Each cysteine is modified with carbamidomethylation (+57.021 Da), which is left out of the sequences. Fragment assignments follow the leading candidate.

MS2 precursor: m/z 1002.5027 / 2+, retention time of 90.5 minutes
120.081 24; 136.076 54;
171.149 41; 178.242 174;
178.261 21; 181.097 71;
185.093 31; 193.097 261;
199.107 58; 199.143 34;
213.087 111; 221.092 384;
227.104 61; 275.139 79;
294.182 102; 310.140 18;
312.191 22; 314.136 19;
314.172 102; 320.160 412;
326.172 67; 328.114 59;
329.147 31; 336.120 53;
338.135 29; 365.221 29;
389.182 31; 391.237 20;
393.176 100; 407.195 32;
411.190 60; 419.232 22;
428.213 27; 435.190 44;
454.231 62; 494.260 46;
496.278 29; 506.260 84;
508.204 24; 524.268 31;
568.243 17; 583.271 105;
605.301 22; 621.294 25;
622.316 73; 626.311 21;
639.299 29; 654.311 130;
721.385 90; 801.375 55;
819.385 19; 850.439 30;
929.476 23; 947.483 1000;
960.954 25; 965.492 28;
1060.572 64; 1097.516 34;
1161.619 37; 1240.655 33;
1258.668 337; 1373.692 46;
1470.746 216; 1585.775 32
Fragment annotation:
y2 294.182
y3 365.221
y4 494.260
y5 622.316
y6 721.385
y7 850.439
y8 947.483
y9 1060.572
y10 1161.619
y11 1258.668
y12 1373.692
y13 1470.746
y14 1585.775
b2 221.092
b3 320.160
b4 419.232
y5-NH3 605.301
y8-H2O 929.476
y11-H2O 1240.655
y17-NH3(2+) 965.492
a2 193.097
a4 391.237
internal VV-CO 171.149
internal PT-H2O 181.097
internal DP-CO 185.093
internal PT 199.107
internal VV 199.143
internal DP 213.087
internal PE 227.104
internal PDP 310.140
internal PTI 312.191
internal DPT 314.136
internal VVD 314.172
internal PEV 326.172
internal DPD 328.114
internal QEA 329.147
internal PDPT 411.190
internal VQEA 428.213
internal PEVQ 454.231
internal PDPTI 524.268
internal PEVQE 583.271
internal PEVQEA 654.311
imm. F 120.081
imm. Y 136.076
Peptide matches:
1) GYVVDPDPTIPEVQEAFK 0.99
PTMs: none
Calculated monoisotopic mass: 2002.9888 Da
Precursor error: +1.0 ppm
Share of listed intensity explained: 83%
Bonds covered: 15 of 17
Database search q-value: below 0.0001

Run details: Sample: Moorella thermoacetica ATCC 39073. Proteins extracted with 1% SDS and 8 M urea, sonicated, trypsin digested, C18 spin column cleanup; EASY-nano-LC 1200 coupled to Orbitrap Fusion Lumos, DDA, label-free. The sample: strain: ATCC 39073. The protein sample was treated with trypsin for digestion. Acquisition: HCD on Orbitrap Fusion Lumos.